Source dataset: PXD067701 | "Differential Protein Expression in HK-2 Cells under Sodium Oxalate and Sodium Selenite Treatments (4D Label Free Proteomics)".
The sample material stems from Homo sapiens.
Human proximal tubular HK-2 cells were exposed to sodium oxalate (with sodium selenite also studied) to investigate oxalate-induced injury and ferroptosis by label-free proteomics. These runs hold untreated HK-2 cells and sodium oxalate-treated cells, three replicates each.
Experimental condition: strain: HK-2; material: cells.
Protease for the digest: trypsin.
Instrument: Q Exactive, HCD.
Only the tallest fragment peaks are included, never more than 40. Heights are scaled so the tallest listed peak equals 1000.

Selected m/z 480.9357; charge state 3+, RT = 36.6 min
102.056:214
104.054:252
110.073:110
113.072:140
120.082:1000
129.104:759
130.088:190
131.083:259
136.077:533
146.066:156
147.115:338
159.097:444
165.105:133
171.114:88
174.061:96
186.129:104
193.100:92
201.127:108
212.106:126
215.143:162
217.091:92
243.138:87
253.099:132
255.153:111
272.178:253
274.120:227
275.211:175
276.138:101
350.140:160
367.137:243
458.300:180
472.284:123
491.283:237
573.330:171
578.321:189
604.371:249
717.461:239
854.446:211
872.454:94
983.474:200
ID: FQDAYVLLSEKK, 0.99
Formula: C67H105N15O20
Calculated monoisotopic mass: 1439.7660 Da
Precursor mass error: +13.3 ppm
Matched intensity: 48%
Cleavages seen: 6 of 11
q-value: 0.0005
Protein match: 60 kDa heat shock protein, mitochondrial (HSPD1, P10809)
Taxon: Homo sapiens
Order not shown by the fragments: F1-Q2, D3-V6, S9-E10
Peak identities: 120.082 -> immonium F; 129.104 -> y1-H2O; 136.077 -> immonium Y; 147.115 -> y1; 604.371 -> y5; 717.461 -> y6; 491.283 -> y4; 102.056 -> immonium E; 130.088 -> y1-NH3; 275.211 -> y2; 350.140 -> int DAY; 276.138 -> b2